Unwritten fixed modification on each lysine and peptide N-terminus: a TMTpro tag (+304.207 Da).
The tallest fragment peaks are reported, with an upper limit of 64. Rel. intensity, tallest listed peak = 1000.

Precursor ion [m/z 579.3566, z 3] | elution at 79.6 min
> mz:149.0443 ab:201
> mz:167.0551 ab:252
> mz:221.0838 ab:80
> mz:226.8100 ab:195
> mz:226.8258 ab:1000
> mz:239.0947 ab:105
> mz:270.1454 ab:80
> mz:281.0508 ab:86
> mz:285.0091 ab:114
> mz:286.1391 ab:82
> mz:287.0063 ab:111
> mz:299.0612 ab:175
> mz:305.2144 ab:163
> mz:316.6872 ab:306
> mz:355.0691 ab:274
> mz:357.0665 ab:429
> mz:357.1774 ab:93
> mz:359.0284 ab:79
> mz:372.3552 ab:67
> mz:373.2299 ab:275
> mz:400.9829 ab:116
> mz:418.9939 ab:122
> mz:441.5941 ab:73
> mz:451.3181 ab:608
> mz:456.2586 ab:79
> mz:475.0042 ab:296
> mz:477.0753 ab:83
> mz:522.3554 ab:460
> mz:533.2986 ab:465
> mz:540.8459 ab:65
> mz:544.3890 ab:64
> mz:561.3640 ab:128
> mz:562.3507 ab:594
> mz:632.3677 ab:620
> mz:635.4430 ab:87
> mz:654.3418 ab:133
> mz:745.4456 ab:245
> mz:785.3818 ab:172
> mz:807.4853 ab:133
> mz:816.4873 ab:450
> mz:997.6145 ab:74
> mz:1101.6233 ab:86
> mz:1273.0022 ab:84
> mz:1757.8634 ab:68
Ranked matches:
1) NNVLALGDLAK (secure, 99%)
Elemental formula: C65[13C]14H136N16[15N]4O22; Intensity explained: 37%; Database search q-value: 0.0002; Precursor neutral mass: 1735.048 Da; Residues the ladder does not order: N1-N2, G7-D8
Fragment ions: 451.32 y1, 522.36 y2, 635.44 y3, 807.49 y5, 533.30 b2, 632.37 b3, 745.45 b4, 816.49 b5, 1101.62 b8, 286.14 internal-LGD, 357.18 internal-ALGD, 305.21 whole tag

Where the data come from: The digest was prepared with trypsin. Instrument for these spectra: Orbitrap Fusion Lumos.